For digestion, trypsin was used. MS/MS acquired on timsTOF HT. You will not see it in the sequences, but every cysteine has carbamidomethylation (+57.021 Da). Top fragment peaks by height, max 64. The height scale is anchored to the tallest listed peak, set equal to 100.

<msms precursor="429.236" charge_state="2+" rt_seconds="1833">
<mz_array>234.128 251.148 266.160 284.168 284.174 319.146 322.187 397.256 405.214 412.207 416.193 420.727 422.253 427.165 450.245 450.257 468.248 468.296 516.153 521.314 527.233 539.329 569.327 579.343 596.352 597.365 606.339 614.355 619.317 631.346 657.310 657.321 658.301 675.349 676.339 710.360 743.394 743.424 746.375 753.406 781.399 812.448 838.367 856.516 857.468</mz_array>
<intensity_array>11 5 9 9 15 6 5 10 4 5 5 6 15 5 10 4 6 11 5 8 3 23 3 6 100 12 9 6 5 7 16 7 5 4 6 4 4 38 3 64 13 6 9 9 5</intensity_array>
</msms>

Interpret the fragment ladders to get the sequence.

The precursor at m/z 429.236 with charge 2+ has a neutral mass of 856.457 Da.

y ladder, starting at 19.018 for water plus a proton, read from the C-terminus:
y2 284.174: +265.156 = possibly H + K
y3 397.256: +113.082 = L/I
y4 468.296: +71.040 = A
y5 539.329: +71.033 = A
y6 596.352: +57.023 = G
y7 743.424: +147.072 = F
Delta (MH+ - last y): 114.04 = N

Combined: NFGAAL<gap 265.156>. These steps give only the mass of each gap. L stands for leucine or isoleucine, which have the same mass.

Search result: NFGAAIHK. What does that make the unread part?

Gap 265.156 -> HK (265.154)
The whole peptide comes to 856.456 Da, against 856.457 measured.

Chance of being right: 0.99
Fragment ions:
234.128,a2
266.160,y2-H2O
284.174,y2
319.146,b3
322.187,int. AIH
397.256,y3
420.727,parent-NH3++
468.296,y4
539.329,y5
596.352,y6
743.424,y7
857.468,parent